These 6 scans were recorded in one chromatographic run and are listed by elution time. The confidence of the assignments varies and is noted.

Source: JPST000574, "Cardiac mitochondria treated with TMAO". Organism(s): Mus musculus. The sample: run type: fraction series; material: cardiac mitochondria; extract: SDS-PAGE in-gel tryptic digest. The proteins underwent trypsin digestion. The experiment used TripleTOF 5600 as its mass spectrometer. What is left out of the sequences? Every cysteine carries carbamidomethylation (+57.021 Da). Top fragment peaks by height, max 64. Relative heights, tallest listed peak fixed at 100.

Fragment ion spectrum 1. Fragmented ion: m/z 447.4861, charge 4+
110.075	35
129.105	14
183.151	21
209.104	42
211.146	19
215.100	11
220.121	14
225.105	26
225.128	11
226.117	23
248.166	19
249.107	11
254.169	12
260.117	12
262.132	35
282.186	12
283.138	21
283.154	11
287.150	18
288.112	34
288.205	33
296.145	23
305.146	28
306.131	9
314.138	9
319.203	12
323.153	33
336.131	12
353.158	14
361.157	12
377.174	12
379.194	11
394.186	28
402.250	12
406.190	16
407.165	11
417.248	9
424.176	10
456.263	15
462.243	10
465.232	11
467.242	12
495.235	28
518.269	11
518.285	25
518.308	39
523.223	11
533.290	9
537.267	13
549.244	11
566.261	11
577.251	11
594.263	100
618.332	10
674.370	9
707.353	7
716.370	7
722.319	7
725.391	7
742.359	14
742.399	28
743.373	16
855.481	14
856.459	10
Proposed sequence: GQHAAEIQPLAQSHATK [very likely]
PTMs: none
Mass error: +1.7 ppm
Protein: Myoglobin (Mb, P04247)
What each peak is:
594.263 → b6
110.075 → immonium H
323.153 → b3
742.399 → y7
394.186 → b4
248.166 → y2
456.263 → y4
855.481 → y8
129.105 → y1-H2O
220.121 → y4-NH3(2+)
319.203 → y3
465.232 → b5
577.251 → b6-NH3
856.459 → y16-H2O(2+)
707.353 → b7

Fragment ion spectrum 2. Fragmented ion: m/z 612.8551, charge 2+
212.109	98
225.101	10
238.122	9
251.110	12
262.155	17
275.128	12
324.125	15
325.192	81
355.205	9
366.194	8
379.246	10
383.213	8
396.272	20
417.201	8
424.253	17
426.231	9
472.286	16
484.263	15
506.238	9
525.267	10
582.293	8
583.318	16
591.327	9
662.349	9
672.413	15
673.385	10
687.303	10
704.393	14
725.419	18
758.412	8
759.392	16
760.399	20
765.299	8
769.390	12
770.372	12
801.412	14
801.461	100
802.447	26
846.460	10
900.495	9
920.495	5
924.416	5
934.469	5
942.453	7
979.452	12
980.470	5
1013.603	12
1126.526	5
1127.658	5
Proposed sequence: not identified

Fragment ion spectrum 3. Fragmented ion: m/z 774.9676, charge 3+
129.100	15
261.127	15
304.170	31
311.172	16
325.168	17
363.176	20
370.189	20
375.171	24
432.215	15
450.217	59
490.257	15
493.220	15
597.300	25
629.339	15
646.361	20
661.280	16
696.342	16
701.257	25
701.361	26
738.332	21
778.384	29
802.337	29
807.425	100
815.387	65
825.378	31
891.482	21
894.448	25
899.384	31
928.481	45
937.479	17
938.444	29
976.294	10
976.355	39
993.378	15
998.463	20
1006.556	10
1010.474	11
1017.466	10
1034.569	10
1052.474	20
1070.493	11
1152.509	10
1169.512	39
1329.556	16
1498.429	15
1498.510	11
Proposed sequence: ETGM[Oxidation]YHCVCCDSPLFSSEK [very likely]
PTMs: oxidation on M4
Mass error: -10.8 ppm
Protein: Methionine-R-sulfoxide reductase B2, mitochondrial (Msrb2, Q78J03)
What each peak is:
807.425 → y7
450.217 → y4
1169.512 → y10
976.355 → b8-H2O
894.448 → y8
1329.556 → y11
129.100 → y1-H2O
432.215 → y4-H2O
1498.510 → b12-H2O
1152.509 → y10-NH3

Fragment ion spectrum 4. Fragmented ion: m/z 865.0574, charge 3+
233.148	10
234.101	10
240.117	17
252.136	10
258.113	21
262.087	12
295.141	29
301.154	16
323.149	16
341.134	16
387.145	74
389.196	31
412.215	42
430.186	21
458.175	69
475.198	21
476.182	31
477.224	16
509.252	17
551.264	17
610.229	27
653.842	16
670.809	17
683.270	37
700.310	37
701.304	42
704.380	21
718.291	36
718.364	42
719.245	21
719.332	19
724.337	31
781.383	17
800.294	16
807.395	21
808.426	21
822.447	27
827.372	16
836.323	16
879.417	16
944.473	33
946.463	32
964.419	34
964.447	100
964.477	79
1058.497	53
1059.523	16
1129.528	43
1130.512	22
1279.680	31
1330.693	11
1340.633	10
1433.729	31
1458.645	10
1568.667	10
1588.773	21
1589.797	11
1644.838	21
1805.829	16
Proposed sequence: EGAM[Oxidation]ACTVAVEESIANHYNNQIR [very likely]
PTMs: oxidation on M4
Mass error: -7.4 ppm
Protein: NADPH-dependent 3-demethoxyubiquinone 3-hydroxylase, mitochondrial (Coq7, P97478)
What each peak is:
458.175 → b5-H2O
1058.497 → y8
1129.528 → y9
944.473 → y7
476.182 → b5
719.245 → b7-H2O
258.113 → b3
807.395 → y6
1059.523 → y18(2+)
836.323 → b8
879.417 → y15(2+)

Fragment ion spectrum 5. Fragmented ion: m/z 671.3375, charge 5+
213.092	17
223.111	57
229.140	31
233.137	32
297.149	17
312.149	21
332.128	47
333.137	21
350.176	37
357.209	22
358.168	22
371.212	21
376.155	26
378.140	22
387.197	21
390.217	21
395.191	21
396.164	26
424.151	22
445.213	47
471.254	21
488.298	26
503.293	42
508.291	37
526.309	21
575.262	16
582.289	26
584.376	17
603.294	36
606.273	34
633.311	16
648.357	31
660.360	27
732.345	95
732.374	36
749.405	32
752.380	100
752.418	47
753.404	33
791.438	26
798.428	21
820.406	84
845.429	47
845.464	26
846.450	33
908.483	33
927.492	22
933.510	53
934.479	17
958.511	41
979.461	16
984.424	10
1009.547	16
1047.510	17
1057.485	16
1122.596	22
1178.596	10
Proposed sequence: unidentified

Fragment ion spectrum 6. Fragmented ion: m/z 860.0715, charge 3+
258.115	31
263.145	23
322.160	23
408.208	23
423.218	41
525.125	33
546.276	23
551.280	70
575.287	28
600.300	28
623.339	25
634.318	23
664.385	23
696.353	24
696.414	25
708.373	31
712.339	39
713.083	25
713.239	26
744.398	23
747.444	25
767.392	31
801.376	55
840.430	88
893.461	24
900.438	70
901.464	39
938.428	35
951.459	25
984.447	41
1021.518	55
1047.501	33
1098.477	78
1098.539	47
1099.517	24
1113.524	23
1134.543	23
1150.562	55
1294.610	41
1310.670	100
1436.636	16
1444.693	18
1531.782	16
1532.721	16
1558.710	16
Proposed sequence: RIEGGSSNVFSM[Oxidation]FEQTQIQEFK [very likely]
PTMs: oxidation on M12
Mass error: -9.4 ppm
What each peak is:
900.438 → b9
551.280 → y4
801.376 → b8
1021.518 → y8
1150.562 → y9
423.218 → y3
1047.501 → b10
600.300 → b6
893.461 → y7
1134.543 → b11